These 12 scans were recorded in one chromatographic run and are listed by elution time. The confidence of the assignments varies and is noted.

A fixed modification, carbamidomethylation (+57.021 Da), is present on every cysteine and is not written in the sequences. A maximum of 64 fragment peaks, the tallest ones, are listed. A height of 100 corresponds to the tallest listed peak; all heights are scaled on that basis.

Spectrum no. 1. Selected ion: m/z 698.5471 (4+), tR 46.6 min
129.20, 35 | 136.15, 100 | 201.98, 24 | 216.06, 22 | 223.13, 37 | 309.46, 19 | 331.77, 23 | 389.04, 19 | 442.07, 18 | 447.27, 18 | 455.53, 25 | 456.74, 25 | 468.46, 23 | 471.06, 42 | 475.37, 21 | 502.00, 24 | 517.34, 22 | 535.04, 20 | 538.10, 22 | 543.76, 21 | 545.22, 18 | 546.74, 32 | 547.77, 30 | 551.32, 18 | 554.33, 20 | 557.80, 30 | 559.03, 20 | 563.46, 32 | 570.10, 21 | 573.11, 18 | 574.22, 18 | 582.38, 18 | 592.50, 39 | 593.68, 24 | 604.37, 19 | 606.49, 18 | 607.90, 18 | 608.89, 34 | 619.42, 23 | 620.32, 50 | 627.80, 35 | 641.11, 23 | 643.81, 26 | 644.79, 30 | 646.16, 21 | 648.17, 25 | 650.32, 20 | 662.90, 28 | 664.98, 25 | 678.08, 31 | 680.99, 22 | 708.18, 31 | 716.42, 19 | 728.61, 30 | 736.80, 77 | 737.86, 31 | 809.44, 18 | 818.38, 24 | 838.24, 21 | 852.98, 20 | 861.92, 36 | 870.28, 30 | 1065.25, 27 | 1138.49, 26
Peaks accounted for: 389.04 (y3 +NKK); 563.46 (y5 +SS); 620.32 (y6 +G); 870.28 (y8 +SY); 664.98 (y12++); 708.18 (y13++ +S); 736.80 (y14++ +G); 818.38 (y15++ +Y); 861.92 (y16++ +S); 216.06 (b2 +KS); 838.24 (b8); 535.04 (b10++ +DD); 129.20 (y1-H2O); 545.22 (y5-H2O); 1138.49 (b11-NH3); 136.15 (Imm-Y)
Candidate: KSSYGSNNDDSYGSNNDDSYGSSNKK as its M+1 isotope (90%)

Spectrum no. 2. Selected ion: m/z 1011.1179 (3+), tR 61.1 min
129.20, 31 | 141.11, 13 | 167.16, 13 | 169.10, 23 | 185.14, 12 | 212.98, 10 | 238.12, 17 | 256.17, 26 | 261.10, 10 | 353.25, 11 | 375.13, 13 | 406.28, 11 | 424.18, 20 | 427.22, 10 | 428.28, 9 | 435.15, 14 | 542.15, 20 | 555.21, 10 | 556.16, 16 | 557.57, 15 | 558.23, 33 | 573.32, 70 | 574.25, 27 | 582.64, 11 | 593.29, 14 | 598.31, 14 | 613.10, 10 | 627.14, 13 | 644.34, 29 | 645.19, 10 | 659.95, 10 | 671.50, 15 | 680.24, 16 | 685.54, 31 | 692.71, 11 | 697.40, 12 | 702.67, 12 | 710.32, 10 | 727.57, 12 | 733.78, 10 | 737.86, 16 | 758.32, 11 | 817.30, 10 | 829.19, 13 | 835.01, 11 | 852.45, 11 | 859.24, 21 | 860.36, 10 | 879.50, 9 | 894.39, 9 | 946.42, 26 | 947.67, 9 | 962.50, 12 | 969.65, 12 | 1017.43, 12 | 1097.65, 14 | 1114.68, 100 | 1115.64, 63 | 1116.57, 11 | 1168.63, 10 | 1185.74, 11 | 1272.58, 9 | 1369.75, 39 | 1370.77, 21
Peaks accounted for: 261.10 (y2 +NK); 375.13 (y3 +N); 573.32 (y5 +PT); 644.34 (y6 +A); 758.32 (y7 +N); 859.24 (y8 +T); 946.42 (y9 +S); 1017.43 (y10 +A); 1114.68 (y11 +P); 558.23 (y11++); 1185.74 (y12 +A); 593.29 (y12++); 1272.58 (y13 +S); 1369.75 (y14 +P); 685.54 (y14++); 969.65 (y20++); 129.20 (y1-H2O); 169.10 (b2-NH3); 424.18 (b4-H2O); 256.17 (b5-H3PO4++); 598.31 (b6-H3PO4); 574.25 (y5 13C); 645.19 (y6 13C); 860.36 (y8 13C); 1115.64 (y11 13C); 1370.77 (y14 13C)
Candidate: ANKKS[+79.9663]SETS[+79.9663]PDSTPAPSAPASTNAPTNNK as its M+1 isotope (20%); or ANKKSS[+79.9663]ETS[+79.9663]PDSTPAPSAPASTNAPTNNK as its M+1 isotope (10%); or ANKKSSETS[+79.9663]PDST[+79.9663]PAPSAPASTNAPTNNK as its M+1 isotope (10%); or ANKKSSETSPDS[+79.9663]T[+79.9663]PAPSAPASTNAPTNNK as its M+1 isotope (10%)

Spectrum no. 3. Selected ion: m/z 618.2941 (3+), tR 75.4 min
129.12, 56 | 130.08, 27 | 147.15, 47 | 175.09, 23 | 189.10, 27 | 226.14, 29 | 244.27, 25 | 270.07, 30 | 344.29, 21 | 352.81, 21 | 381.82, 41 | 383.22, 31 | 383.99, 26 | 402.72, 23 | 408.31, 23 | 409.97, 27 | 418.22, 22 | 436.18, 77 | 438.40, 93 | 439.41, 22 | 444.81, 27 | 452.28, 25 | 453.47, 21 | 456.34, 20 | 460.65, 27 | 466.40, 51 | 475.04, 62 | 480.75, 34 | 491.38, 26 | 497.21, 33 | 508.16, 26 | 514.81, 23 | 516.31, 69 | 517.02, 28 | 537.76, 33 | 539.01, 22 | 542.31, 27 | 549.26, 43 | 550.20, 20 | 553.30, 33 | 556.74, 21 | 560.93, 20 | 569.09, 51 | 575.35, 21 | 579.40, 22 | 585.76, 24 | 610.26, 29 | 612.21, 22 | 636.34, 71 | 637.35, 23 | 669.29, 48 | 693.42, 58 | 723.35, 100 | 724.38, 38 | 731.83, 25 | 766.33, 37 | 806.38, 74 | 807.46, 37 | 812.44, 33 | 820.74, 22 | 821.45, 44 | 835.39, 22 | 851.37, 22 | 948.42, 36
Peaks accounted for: 147.15 (y1 +K); 175.09 (y3++ +SD); 436.18 (y4 +S); 549.26 (y5 +I); 636.34 (y6 +S); 851.37 (y8 +QS); 948.42 (y9 +P); 475.04 (y9++); 553.30 (b6); 610.26 (b7 +G); 129.12 (y1-H2O); 418.22 (y4-H2O); 806.38 (b9-H3PO4); 452.28 (b10-H3PO4++); 516.31 (b11-H3PO4++ or y10-H3PO4++); 723.35 (y7 or b8); 612.21 (prec-H2O+++); 550.20 (y5 13C); 637.35 (y6 13C); 807.46 (b9-H3PO4 13C)
Candidate: IGGTHSGLT[+79.9663]PQSSISSDK as its M+1 isotope (95%)

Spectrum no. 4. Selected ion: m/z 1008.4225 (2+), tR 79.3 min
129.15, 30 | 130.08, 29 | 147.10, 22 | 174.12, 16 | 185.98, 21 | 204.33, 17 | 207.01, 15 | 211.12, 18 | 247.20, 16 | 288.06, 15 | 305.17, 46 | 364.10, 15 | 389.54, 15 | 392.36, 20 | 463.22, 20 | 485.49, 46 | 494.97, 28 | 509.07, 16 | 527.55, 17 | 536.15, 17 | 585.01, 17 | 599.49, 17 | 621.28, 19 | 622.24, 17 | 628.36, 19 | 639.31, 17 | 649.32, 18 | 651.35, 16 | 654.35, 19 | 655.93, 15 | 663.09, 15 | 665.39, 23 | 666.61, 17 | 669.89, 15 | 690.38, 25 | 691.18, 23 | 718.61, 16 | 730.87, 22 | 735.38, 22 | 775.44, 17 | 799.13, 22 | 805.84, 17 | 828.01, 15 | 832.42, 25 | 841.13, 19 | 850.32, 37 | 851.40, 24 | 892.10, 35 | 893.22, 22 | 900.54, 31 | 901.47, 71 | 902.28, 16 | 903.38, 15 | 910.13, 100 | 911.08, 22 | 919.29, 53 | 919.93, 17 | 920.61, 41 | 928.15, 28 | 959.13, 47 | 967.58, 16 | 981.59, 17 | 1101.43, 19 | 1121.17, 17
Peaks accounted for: 147.10 (y1 +K); 305.17 (y3 +TG); 392.36 (y4 +S); 463.22 (y5 +A); 621.28 (y7 +GT); 901.47 (y9 +LS[+79.9663]); 735.38 (b6); 850.32 (b7 +D); 690.38 (y8-H3PO4); 900.54 (y10-H3PO4); 832.42 (b7-H2O); 919.29 (b8-H3PO4); 129.15 (a1); 959.13 (prec-H3PO4++); 851.40 (b7 13C); 902.28 (y9 13C)
Candidate: RVNDSYDS[+79.9663]PLS[+79.9663]GTASTGK as its M+1 isotope (85%); or RVNDSYDS[+79.9663]PLSGT[+79.9663]ASTGK as its M+1 isotope (10%)

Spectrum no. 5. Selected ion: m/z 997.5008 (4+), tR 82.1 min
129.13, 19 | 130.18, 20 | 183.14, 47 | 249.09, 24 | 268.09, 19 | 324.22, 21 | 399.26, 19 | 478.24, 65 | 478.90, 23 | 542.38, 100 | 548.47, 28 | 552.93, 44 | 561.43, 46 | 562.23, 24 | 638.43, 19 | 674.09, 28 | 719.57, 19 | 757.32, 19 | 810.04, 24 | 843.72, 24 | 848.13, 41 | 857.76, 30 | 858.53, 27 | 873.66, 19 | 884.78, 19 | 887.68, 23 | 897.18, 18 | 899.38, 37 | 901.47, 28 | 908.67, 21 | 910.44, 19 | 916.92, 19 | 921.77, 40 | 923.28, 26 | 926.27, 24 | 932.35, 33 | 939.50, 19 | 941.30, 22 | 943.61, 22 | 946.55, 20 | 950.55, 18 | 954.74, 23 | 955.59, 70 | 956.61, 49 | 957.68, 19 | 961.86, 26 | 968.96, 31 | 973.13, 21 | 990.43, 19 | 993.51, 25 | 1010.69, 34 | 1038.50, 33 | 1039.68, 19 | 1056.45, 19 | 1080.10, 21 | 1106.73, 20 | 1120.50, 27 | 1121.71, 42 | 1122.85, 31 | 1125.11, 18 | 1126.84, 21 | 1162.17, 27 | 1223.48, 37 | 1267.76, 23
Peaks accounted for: 542.38 (y5); 757.32 (y7 +SK); 955.59 (y9 +PT); 478.24 (y9++); 1056.45 (y10 +T); 719.57 (y13++ +T[+79.9663]VT); 848.13 (y15++ +QE); 1080.10 (y20++); 1223.48 (y23++ +AQS); 399.26 (b4); 908.67 (b9); 268.09 (b3-H2O); 973.13 (prec-H3PO4++++); 956.61 (y9 13C)
Candidate: TSPIISTAHT[+79.9663]PQQVAQSPKAPAQET[+79.9663]VTTPTSKPAQAR as its M+1 isotope (10%); or TSPIISTAHT[+79.9663]PQQVAQSPKAPAQETVTT[+79.9663]PTSKPAQAR as its M+1 isotope (10%); or TSPIISTAHTPQQVAQS[+79.9663]PKAPAQET[+79.9663]VTTPTSKPAQAR as its M+1 isotope (10%); or TSPIISTAHTPQQVAQS[+79.9663]PKAPAQETVTT[+79.9663]PTSKPAQAR as its M+1 isotope (10%)

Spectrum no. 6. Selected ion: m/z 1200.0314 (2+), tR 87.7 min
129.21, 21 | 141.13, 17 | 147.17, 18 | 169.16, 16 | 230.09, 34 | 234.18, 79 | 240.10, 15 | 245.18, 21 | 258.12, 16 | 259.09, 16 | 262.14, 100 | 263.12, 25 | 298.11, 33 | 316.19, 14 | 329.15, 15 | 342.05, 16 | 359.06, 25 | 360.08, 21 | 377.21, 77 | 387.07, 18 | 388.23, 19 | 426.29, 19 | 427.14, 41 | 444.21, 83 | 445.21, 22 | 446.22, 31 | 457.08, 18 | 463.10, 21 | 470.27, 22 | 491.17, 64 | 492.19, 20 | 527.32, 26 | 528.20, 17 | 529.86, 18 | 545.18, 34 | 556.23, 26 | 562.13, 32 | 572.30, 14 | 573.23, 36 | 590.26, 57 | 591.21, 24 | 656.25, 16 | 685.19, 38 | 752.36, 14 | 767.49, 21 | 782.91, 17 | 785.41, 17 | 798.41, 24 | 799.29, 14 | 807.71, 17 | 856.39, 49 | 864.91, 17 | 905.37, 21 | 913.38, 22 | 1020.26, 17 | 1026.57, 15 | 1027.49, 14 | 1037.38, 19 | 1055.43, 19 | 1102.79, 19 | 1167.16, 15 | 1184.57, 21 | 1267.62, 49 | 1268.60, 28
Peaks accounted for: 147.17 (y1 +K); 444.21 (y4 +PAE); 856.39 (y14++); 262.14 (b2 +NF); 377.21 (b3 +D); 491.17 (b4 +N); 590.26 (b5 +V); 258.12 (y2-H2O); 259.09 (y2-NH3); 329.15 (y3-H2O); 426.29 (y4-H2O); 527.32 (y5-H3PO4); 656.25 (y6-H3PO4); 785.41 (y7-H3PO4); 913.38 (y8-H3PO4); 1026.57 (y9-H3PO4); 245.18 (b2-NH3); 359.06 (b3-H2O); 572.30 (b5-H2O); 573.23 (b5-NH3); 234.18 (a2); 905.37 (y15++ or y16-H3PO4++); 445.21 (y4 13C); 492.19 (b4 13C); 591.21 (b5 13C)
Candidate: NFDNVPAEEEEIKEET[+79.9663]PAEK as its M+1 isotope (99%)

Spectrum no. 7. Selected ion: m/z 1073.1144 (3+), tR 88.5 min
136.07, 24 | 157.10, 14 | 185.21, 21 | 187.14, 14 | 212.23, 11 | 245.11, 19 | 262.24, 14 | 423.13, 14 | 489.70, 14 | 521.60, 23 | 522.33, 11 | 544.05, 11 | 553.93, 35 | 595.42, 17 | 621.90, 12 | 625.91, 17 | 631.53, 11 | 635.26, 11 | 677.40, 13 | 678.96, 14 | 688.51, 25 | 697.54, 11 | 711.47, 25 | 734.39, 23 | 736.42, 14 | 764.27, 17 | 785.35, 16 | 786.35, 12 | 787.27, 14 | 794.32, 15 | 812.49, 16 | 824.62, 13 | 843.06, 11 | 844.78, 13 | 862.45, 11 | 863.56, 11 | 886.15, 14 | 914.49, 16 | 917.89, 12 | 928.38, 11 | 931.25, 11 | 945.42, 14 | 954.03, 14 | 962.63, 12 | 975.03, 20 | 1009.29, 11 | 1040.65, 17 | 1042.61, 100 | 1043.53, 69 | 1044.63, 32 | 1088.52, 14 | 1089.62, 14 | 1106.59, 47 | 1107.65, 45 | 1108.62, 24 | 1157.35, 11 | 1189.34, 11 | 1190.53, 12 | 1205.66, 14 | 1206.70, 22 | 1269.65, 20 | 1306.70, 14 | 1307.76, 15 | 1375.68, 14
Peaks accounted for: 734.39 (y6); 862.45 (y7 +Q); 1009.29 (y8 +M[+15.9949]); 1106.59 (y9 +P); 553.93 (y9++); 1269.65 (y10 +Y); 844.78 (b15++); 1189.34 (b10-H3PO4); 595.42 (b10-H3PO4++); 1375.68 (b12-H3PO4); 688.51 (b12-H3PO4++); 1088.52 (b9-H3PO4 or y9-H2O); 136.07 (Imm-Y)
Candidate: MS[+79.9663]DEEHTFETADAGSSATYPM[+15.9949]QCSALRK as its M+1 isotope (25%); or MSDEEHTFETADAGS[+79.9663]SATYPM[+15.9949]QCSALRK as its M+1 isotope (20%); or MSDEEHTFETADAGSS[+79.9663]ATYPM[+15.9949]QCSALRK as its M+1 isotope (15%); or MSDEEHTFETADAGSSAT[+79.9663]YPM[+15.9949]QCSALRK as its M+1 isotope (10%)

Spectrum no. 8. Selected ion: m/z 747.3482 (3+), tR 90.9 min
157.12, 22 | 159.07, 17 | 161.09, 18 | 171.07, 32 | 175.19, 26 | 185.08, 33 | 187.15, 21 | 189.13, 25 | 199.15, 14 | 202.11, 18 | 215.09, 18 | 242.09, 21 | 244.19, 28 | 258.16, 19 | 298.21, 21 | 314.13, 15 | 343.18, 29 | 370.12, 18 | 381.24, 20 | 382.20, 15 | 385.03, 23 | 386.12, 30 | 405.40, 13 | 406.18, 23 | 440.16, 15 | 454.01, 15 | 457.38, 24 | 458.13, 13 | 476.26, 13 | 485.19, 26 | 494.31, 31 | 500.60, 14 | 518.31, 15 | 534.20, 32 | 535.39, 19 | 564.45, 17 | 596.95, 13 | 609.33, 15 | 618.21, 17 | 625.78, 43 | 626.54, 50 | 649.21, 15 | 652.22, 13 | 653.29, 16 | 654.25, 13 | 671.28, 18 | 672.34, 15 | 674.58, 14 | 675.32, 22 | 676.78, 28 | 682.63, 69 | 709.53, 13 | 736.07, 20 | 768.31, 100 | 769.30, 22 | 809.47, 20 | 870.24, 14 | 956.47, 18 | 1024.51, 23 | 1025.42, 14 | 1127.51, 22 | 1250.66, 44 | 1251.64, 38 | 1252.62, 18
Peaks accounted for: 175.19 (y1 +R); 406.18 (y4 +SGS); 534.20 (y5 +Q); 768.31 (y7 +PH); 956.47 (y9 +ST); 1127.51 (y11 +GN); 564.45 (y11++); 736.07 (y14++ +NND); 185.08 (b2 +PS); 386.12 (b4 +SN); 485.19 (b5 +V); 1024.51 (b21-H2O++); 157.12 (y1-H2O or a2); 244.19 (a3 or y2-H2O); 653.29 (b7-H2O or y6-H2O); 671.28 (y6 or b7); 769.30 (y7 13C)
Candidate: PSSNVSVVNNDGNSTPHQSGSR (90%)

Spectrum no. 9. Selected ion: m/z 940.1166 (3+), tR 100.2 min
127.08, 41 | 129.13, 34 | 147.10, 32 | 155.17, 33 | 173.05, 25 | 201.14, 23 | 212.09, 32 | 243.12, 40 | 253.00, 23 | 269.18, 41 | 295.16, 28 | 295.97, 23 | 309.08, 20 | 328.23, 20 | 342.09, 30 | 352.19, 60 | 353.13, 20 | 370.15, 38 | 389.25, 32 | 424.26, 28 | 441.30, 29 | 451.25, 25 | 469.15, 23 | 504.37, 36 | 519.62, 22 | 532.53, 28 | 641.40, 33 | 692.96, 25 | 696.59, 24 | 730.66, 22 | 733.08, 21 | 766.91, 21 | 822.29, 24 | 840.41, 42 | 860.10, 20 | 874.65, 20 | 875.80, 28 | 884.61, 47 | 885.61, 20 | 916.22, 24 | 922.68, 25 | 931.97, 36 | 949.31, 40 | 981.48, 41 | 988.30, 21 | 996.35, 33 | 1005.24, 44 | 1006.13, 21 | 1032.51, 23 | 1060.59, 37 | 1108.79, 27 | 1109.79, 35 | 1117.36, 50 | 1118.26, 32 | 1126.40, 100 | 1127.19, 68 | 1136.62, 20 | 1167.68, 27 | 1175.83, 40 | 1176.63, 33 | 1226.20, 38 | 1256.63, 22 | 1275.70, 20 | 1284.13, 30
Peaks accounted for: 147.10 (y1 +K); 389.25 (y3 +LE); 504.37 (y4 +D); 641.40 (y5 +H); 155.17 (b2 +GP); 269.18 (b3 +N); 370.15 (b4 +T); 469.15 (b5 +V); 884.61 (b17++); 129.13 (y1-H2O); 766.91 (y13-H2O++); 1005.24 (y18-H3PO4++); 1226.20 (y22-H3PO4++); 352.19 (b4-H2O); 451.25 (b5-H2O); 1136.62 (b11-NH3); 1108.79 (b21-H3PO4++); 127.08 (a2); 441.30 (a5); 1032.51 (b19++ or y8-H2O); 353.13 (b4-H2O 13C)
Candidate: GPNTVNQLESLNSREAGS[+79.9663]ELHDLEK as its M+1 isotope (65%); or GPNTVNQLESLNS[+79.9663]REAGSELHDLEK as its M+1 isotope (30%)

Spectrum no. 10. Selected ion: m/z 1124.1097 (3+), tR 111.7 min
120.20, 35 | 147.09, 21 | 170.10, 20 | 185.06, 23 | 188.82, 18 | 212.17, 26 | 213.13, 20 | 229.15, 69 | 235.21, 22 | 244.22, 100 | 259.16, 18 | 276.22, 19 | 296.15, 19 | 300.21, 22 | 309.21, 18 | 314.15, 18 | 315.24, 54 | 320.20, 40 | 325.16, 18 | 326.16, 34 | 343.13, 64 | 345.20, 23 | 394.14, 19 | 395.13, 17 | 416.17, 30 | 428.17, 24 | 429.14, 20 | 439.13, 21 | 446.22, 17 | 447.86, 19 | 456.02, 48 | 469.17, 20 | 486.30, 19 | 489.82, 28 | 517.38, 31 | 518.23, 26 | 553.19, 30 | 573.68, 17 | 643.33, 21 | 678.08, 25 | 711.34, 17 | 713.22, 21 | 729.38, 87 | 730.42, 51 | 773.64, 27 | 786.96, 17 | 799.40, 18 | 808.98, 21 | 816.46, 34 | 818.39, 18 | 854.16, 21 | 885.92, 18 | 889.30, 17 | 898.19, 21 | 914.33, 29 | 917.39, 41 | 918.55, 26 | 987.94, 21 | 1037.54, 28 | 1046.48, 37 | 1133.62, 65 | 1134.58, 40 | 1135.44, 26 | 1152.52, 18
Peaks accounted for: 147.09 (y1 +K); 244.22 (y2 +P); 315.24 (y3 +A); 416.17 (y4 +T); 517.38 (y5 +T); 259.16 (y5++); 729.38 (y7 +PD); 816.46 (y8 +S); 917.39 (y9 +T); 1046.48 (y10 +E); 1133.62 (y11 +S); 229.15 (b2 +NN); 343.13 (b3 +N); 711.34 (y7-H2O); 799.40 (y8-NH3); 325.16 (b3-H2O); 326.16 (b3-NH3); 120.20 (Imm-F); 730.42 (y7 13C); 918.55 (y9 13C); 1134.58 (y11 13C)
Candidate: NNNINSNS[+79.9663]DDDDDEFGDFQSETSPDTTAPK as its M+1 isotope (45%); or NNNINS[+79.9663]NSDDDDDEFGDFQSETSPDTTAPK as its M+1 isotope (40%)

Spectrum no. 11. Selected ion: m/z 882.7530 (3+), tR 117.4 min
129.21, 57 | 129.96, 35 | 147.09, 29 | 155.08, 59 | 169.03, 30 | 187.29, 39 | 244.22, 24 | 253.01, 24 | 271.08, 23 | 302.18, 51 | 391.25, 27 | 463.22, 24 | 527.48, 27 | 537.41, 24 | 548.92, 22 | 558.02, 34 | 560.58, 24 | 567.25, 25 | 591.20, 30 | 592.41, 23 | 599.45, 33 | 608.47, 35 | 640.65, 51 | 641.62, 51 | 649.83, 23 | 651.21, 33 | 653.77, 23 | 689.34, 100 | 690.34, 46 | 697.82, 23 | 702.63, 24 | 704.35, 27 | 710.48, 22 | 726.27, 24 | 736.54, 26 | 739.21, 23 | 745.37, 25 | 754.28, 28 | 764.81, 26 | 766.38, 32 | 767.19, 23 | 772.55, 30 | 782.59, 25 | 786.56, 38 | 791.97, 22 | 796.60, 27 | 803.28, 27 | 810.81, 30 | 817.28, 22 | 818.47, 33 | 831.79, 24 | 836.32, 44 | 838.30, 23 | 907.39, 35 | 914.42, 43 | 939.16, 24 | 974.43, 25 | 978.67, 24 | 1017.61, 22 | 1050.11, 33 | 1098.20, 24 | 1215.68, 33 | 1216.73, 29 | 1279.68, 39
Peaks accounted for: 147.09 (y1 +K); 463.22 (y5); 689.34 (y7 +PE); 836.32 (y8 +M[+15.9949]); 907.39 (y9 +A); 1279.68 (y13); 640.65 (y13++); 766.38 (b7); 271.08 (b3-H3PO4); 978.67 (b20-H3PO4++); 690.34 (y7 13C)
Candidate: NS[+79.9663]SVGKIDLGDTVPGFAAM[+15.9949]PESAASK as its M+1 isotope (40%); or NSS[+79.9663]VGKIDLGDTVPGFAAM[+15.9949]PESAASK as its M+1 isotope (30%); or NSSVGKIDLGDT[+79.9663]VPGFAAM[+15.9949]PESAASK as its M+1 isotope (20%)

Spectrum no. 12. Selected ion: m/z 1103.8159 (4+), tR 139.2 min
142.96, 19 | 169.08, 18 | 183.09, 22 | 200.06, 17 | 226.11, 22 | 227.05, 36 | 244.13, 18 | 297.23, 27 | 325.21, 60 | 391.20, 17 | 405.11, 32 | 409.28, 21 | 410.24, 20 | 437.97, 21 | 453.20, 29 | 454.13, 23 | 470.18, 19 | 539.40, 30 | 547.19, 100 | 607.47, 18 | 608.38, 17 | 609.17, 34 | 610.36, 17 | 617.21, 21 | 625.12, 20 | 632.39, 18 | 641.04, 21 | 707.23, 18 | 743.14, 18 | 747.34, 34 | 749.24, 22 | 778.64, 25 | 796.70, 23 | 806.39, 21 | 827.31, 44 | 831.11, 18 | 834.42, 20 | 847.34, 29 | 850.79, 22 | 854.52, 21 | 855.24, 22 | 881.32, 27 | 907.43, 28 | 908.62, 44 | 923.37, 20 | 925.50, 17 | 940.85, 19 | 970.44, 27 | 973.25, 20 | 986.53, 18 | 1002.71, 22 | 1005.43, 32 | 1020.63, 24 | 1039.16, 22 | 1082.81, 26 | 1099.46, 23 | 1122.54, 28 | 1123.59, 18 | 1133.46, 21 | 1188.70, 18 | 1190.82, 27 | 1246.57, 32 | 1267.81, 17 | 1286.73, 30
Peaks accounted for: 547.19 (y5); 747.34 (y7 +SI); 1188.70 (y11); 907.43 (b8); 1020.63 (b9 +L); 1246.57 (b22++); 970.44 (y9-H2O); 632.39 (b6-H2O)
Candidate: EVAHNVQELT[+79.9663]PQVEAVTPLINEPEPLPTPEAQISIPESSK as its M+1 isotope (20%); or EVAHNVQELTPQVEAVTPLINEPEPLPTPEAQIS[+79.9663]IPESSK as its M+1 isotope (5%); or EVAHNVQELTPQVEAVT[+79.9663]PLINEPEPLPTPEAQISIPESSK as its M+1 isotope (5%)

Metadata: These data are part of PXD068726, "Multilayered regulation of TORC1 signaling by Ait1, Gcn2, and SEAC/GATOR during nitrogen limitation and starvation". The sample was taken from Saccharomyces cerevisiae. The protease here was trypsin. The peptides were measured on Orbitrap Fusion Lumos. MS2 resolution: low (0.5 m/z tolerance).